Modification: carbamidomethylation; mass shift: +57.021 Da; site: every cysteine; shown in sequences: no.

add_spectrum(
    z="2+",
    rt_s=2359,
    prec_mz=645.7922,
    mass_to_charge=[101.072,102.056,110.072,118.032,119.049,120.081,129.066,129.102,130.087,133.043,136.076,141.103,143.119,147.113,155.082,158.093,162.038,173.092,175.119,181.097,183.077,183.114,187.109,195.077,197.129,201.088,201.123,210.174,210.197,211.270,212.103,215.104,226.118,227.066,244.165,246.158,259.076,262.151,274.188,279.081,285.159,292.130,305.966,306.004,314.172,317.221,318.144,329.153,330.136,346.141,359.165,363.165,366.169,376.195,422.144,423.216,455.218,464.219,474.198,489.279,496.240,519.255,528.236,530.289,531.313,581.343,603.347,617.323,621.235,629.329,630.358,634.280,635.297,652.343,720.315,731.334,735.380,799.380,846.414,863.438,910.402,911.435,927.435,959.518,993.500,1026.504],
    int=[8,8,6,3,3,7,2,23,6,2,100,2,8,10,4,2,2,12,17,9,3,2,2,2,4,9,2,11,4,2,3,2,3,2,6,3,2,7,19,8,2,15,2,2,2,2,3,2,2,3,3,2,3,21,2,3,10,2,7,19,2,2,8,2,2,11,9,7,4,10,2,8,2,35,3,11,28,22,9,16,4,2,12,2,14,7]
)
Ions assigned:
101.072	Imm-Q
102.056	a1
136.076	Imm-Y
158.093	y1-NH3
173.092	a2
175.119	y1
183.077	b2-H2O
201.088	b2
262.151	y2
292.130	int YQ
346.141	b3-H2O
359.165	y3-NH3
363.165	int AYQ
376.195	y3
455.218	y7-H2O++
464.219	y7++
474.198	b4-H2O
489.279	y4
621.235	b5-H2O
652.343	y5
735.380	y6-CH4SO
799.380	y6
863.438	y7-CH4SO
910.402	y7-NH3
927.435	y7
1026.504	y8-CH4SO
Peptide candidates:
* EAYQM[Oxidation]YLNSR, probability 99%
Modified residues: oxidation on M5
Elemental formula: C55H83N15O19S
Precursor error: -0.9 ppm
Matched intensity: 56%
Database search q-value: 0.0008
Source protein: Phosphoribosylformylglycinamidine synthase (purL, Q18CW3)
Protein positions: 259-268
Taxon: Clostridioides difficile
Measured neutral mass: 1289.570 Da
Order taken from the database: E1-A2

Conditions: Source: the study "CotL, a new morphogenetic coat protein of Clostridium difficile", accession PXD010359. The material is from Clostridioides difficile 630. Sample details: strain: 630; material: spores; extract: total spore proteins, urea 8 M. Digestion protease: trypsin. The spectra come from Q Exactive HF, and fragmentation was by HCD.